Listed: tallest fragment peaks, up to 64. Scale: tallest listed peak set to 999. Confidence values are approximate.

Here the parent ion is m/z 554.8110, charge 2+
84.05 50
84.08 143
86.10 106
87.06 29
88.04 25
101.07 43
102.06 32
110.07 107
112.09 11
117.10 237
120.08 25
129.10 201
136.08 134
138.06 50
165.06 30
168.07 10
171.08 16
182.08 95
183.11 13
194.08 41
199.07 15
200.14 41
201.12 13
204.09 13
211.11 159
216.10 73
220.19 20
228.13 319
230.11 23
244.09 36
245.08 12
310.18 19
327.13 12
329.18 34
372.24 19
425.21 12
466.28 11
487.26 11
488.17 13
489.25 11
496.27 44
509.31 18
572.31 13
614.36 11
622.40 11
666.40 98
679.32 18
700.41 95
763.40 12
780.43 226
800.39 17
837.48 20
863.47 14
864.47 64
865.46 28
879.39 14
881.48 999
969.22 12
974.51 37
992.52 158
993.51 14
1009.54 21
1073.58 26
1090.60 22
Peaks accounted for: 182.08 = y1 +Y; 310.18 = y2 +K; 466.28 = y3 +R; 666.40 = y5 +IS; 780.43 = y6 +N; 881.48 = y7 +T; 1009.54 = y8 +Q; 228.13 = b2 +VQ; 329.18 = b3 +T; 863.47 = y7-H2O; 992.52 = y8-NH3; 496.27 = y8-H2O^2; 211.11 = b2-NH3; 200.14 = a2; 183.11 = internal IS-H2O; 201.12 = internal IS; 216.10 = internal TN; 230.11 = internal QT; 372.24 = internal SRK; 84.05 = Imm-Q-NH3; 84.08 = Imm-K-NH3; 86.10 = Imm-L/I; 87.06 = Imm-N; 101.07 = Imm-Q; 112.09 = Imm-R-NH3; 136.08 = Imm-Y
Best match: VQTNISRKY
How sure: 99%
Monoisotopic mass: 1107.6037 Da
Share of listed intensity explained: 68%
Cleavages seen: 7 of 8
Source protein: Zinc finger protein 841 (ZNF841, Q6ZN19)
Position in protein: 114-122
Organism: Homo sapiens
Measured neutral mass: 1107.607 Da

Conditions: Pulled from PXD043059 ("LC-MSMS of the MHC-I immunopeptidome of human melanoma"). Sample from Homo sapiens. The sample: extract: MHC class I immunoprecipitated peptides. Digestion enzyme: none used. Note that the instrument was orbitrap.